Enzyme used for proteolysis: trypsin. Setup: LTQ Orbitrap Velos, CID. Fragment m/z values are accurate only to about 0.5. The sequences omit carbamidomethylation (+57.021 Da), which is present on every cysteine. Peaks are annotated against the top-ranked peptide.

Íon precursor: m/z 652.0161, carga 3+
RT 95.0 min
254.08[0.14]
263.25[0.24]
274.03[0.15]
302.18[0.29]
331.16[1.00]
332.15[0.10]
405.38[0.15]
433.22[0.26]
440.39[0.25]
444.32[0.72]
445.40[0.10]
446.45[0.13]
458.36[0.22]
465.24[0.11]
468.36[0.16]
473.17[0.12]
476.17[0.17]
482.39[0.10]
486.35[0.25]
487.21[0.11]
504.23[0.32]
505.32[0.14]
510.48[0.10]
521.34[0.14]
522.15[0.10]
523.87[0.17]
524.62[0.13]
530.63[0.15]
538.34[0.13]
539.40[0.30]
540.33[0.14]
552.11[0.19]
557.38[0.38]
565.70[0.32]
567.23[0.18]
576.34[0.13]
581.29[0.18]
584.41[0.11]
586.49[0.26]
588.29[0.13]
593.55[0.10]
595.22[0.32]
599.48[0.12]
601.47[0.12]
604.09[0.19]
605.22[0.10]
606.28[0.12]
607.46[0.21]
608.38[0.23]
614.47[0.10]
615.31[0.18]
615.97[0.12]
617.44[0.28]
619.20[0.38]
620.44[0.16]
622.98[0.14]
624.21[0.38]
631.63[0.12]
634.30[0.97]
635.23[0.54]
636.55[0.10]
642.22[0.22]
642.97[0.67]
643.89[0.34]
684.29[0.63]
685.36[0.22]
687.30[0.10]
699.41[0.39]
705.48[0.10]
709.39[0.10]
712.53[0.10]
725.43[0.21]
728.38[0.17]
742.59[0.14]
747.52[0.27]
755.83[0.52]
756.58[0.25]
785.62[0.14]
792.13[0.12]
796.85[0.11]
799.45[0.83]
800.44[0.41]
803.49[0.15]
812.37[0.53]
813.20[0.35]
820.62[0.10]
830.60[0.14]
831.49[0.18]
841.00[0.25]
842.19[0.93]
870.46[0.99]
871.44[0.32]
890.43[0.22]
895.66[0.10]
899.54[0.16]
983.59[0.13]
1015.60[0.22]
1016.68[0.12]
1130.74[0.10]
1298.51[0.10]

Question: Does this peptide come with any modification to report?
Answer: No modifications to list.

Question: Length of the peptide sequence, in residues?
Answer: Peptide length = 19 residues.

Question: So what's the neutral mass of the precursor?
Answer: Result 1953.026 Da; calc: (m/z − 1.00728) × 3.

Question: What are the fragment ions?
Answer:
- y(2), 274.03
- y(3), 331.16
- y(4), 444.32
- y(5), 557.38
- y(7), 785.62
- y(11)^2, 615.31
- y(16)^2, 842.19
- b(5), 468.36
- b(8), 725.43
- b(10)^2, 476.17
- b(13), 1298.51
- b(14)^2, 699.41
- b(15)^2, 755.83
- b(16)^2, 812.37
- b(17)^2, 841.00
- b(18)^2, 890.43
- y(8)-17, 899.54
- b(6)-18, 521.34
- b(6) or y(5)-18, 539.40
- y(4) M+1, 445.40

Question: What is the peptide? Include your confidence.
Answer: GTLPVADAPESMEVLLGVR
Confidence: 99%

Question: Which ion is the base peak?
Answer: mz=331.16; ion=y(3); description=the last 3 residues (GVR), charge 1+

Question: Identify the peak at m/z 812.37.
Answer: For m/z 812.37, the assignment is b(16)^2: the first 16 residues (GTLPVADAPESMEVLL), charge 2+.